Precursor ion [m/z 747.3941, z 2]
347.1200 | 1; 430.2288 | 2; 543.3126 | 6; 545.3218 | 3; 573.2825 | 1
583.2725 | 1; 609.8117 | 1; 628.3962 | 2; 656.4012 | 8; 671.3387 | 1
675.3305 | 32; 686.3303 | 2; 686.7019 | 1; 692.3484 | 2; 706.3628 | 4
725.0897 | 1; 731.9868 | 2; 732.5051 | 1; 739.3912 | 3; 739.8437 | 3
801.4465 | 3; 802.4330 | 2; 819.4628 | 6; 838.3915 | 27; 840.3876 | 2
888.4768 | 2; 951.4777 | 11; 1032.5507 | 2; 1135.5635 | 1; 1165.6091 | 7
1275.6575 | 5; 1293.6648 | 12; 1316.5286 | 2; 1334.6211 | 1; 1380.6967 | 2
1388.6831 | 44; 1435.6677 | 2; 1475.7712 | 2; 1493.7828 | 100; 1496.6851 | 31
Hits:
1. LSQK(+86.04)LYPDTTNK - 90%
Theoretical neutral mass: 1492.7773 Da; Bonds covered: 6 of 11; Residues the ladder does not order: P7-K12
Labelled peaks: 675.33 -> y6 | 838.39 -> y7 | 951.48 -> y8 | 1165.61 -> y9 | 1293.66 -> y10 | 1380.70 -> y11 | 543.31 -> b4 | 656.40 -> b5 | 819.46 -> b6 | 1275.66 -> y10-H2O | 801.45 -> b6-H2O | 802.43 -> b6-NH3 | 1493.78 -> precursor | 430.23 -> int SQK(+86.04)

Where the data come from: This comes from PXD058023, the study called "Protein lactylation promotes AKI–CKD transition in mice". Source organism: Mus musculus. Conditions of this sample: material: kidney. The enzyme used for digestion was trypsin. MS instrument: timsTOF Pro. Fragment m/z values are singly charged equivalents where a charge could be assigned, and as recorded otherwise.